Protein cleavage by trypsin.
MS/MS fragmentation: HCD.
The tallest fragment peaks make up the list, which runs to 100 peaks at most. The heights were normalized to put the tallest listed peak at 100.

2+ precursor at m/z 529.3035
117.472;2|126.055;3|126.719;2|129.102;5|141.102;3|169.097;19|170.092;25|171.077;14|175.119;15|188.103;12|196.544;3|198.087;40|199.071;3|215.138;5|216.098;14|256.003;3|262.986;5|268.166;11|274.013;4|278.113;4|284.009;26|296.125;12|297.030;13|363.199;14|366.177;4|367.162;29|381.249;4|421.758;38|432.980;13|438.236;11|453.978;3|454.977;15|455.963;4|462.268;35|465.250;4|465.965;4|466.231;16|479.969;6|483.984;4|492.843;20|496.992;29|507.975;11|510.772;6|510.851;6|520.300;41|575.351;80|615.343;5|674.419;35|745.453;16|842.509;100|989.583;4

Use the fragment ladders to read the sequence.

The precursor's neutral mass is 1056.592 Da, given m/z 529.3035 and charge 2+.

Start at 19.018 (water plus a proton) and follow the y series from the C-terminus:
y1 175.119: +156.101 = R
y3 363.199: +188.080 = a mass that would fit G + M, or S + T
y4 462.268: +99.069 = V
y5 575.351: +113.083 = L/I
y6 674.419: +99.068 = V
y7 745.453: +71.034 = A
y8 842.509: +97.056 = P
Step from the last y ion to MH+: 215.09 = a mass that would fit N + T, or Q + S

These steps get as far as {215.09}PAVLV{188.080}R, leaving the gaps open. Any L could be I.

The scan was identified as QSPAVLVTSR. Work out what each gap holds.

215.09 Da is QS, whose residues add up to 215.091.
188.080 Da is TS, whose residues add up to 188.080.
Calculated mass 1056.593 Da; observed 1056.592 Da.

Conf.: 0.99
Ions assigned:
842.51: y8
575.35: y5
520.30: precursor-H2O 2+
198.09: b2-H2O
421.76: y8 2+
462.27: y4
674.42: y6
367.16: b4-NH3
169.10: internal PA
466.23: b5-NH3
745.45: y7
175.12: y1
363.20: y3
216.10: b2
296.13: b3-NH3
188.10: a2
268.17: internal PAV
366.18: b4-H2O
381.25: internal PAVL
465.25: b5-H2O
141.10: internal PA-CO
199.07: b2-NH3